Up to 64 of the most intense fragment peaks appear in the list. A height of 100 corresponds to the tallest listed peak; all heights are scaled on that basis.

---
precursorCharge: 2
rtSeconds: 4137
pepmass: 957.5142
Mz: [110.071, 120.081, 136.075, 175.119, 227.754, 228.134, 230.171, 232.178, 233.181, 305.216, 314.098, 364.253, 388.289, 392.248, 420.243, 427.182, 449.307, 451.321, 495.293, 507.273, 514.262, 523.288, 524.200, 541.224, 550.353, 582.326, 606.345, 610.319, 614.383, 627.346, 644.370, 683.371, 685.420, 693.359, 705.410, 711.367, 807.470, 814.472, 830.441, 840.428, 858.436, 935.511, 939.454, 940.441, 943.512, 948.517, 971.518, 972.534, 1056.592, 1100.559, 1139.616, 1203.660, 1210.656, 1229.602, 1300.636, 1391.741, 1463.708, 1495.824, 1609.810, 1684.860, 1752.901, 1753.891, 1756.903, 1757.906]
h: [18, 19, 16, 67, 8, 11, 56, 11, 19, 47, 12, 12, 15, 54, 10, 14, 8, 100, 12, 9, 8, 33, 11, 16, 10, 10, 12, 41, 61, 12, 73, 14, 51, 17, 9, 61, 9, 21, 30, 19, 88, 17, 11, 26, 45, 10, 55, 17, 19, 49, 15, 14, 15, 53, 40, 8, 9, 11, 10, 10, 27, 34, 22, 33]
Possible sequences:
1) (tmtpro)-SMSTFIEEAYK(tmtpro), 99%
Precursor mass error: +1.9 ppm | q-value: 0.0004 | Organism: Homo sapiens | Residues whose order the peaks leave open: none
Peak identities:
- imm(F), 120.081
- imm(Y), 136.075
- tag ion, 305.216
- a1, 364.253
- b1, 392.248
- y1, 451.321
- a2, 495.293
- b2, 523.288
- a3, 582.326
- b3, 610.319
- y2, 614.383
- a4, 683.371
- y3, 685.420
- b4-18, 693.359
- b4, 711.367
- a5, 830.441
- b5-18, 840.428
- b5, 858.436
- y5, 943.512
- precursor-18^2, 948.517
- b6, 971.518
- y6, 1056.592
- b7, 1100.559
- y7, 1203.660
- b8, 1229.602
- b9, 1300.636
- y9, 1391.741
- b10, 1463.708

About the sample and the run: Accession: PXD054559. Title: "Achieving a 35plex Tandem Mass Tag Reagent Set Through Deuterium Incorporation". Species: Homo sapiens. Sample details: material: cells. Proteins were digested with trypsin. Peptide fragmentation: HCD.